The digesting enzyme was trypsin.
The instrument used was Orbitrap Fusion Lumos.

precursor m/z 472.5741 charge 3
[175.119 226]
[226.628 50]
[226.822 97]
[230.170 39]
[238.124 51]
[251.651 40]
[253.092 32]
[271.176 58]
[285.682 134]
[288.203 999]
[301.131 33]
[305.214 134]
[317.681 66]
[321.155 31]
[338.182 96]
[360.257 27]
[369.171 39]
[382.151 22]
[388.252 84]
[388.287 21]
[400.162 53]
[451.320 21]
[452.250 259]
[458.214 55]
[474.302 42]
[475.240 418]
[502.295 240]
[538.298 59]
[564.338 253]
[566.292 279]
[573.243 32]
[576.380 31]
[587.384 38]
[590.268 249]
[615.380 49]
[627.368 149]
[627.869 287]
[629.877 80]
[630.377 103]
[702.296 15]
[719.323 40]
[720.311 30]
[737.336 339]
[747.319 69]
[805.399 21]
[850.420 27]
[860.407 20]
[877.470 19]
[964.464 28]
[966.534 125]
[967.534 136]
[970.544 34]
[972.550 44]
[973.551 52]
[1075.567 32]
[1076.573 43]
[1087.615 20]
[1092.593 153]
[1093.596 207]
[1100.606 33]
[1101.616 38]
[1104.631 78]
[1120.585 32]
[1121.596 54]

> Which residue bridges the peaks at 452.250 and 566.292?
Here the gap is 114.042, a match for asparagine (N) with its residue mass of 114.043.

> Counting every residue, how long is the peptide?
Length: 8 residues.

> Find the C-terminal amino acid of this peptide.
It is arginine (R).

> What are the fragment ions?
y1 175.12
y2 338.18
y3 475.24
y3^2 238.12
y4 590.27
y5 737.34
y5^2 369.17
y6 850.42
y7 964.46
b1 452.25
b2 566.29
y2-17 321.16
y3-17 458.21
y4-17 573.24
y5-18 719.32
y5-17 720.31
b2-64 502.30
b3-64 615.38
b5-64 877.47
a2 538.30
internal-FDH 400.16
tag ion 305.21

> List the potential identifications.
1. (tmtpro)-M(ox)NIFDHYR (0.99)

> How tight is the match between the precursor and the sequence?
Expected m/z 472.5735; deviation +1.2 ppm.

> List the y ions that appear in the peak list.
y1, y2, y3, y4, y5, y6 and y7.

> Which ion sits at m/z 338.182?
What appears at m/z 338.182 is y2, namely the last 2 residues (YR), charge 1+.

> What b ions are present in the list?
b1 and b2.